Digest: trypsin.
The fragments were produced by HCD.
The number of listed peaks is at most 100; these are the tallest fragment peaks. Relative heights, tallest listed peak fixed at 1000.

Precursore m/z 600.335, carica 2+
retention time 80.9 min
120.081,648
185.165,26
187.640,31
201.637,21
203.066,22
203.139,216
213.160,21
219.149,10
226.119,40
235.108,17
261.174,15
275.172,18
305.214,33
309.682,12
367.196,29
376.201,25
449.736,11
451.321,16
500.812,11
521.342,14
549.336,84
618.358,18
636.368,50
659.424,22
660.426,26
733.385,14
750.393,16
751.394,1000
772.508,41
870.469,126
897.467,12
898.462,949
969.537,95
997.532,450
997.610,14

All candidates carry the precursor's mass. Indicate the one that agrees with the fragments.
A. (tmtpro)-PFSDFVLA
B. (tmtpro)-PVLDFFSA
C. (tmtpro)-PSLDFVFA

Select A ((tmtpro)-PFSDFVLA). Matches (b and y ions) = 6 for A, 0 for B and 0 for C.

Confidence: 0.99
Peak annotations: 120.08 -> imm. F | 185.17 -> VL-CO internal | 203.07 -> SD internal | 203.14 -> y(2)+ | 213.16 -> VL internal | 235.11 -> FS internal | 305.21 -> whole tag | 521.34 -> a(2)+ | 549.34 -> b(2)+ | 618.36 -> b(3)-H2O+ | 636.37 -> b(3)+ | 733.39 -> b(4)-H2O+ | 751.39 -> b(4)+ | 870.47 -> a(5)+ | 898.46 -> b(5)+ | 969.54 -> a(6)+ | 997.53 -> b(6)+